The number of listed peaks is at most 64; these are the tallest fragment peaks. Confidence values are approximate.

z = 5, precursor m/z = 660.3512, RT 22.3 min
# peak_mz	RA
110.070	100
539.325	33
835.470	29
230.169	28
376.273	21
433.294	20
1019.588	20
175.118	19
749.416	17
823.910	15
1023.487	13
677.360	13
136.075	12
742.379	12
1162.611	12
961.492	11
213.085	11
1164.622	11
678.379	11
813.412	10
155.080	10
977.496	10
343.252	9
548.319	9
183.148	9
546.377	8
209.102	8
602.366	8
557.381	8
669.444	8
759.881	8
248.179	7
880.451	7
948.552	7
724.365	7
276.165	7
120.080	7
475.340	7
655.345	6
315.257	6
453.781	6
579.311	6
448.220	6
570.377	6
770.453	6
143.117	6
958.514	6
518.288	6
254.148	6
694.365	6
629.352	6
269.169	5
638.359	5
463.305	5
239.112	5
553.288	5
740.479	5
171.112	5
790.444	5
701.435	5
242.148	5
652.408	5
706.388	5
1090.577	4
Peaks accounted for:
ion	m/z
imm. H	110.070
y1	175.118
intact tag	230.169
b3++	269.169
y5	539.325
b8++	553.288
y6	652.408
b17+++	694.365
b11++	724.365
b12++	759.881
b20+++	813.412
b13++	823.910
b14++	880.451
Candidates, best first:
1) [TMT6plex]-VAHALC[Carbamidomethyl]SHVDQAQLLHALEDAHLPGPLR (90%)
Mods: a TMT 6/10/11-plex tag on the N-terminus and carbamidomethylation on C6
Explained intensity: 35%
Cleavages seen: 11 of 27
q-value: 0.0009

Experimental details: Protein digestion was performed with trypsin. Fragment ions were generated by HCD.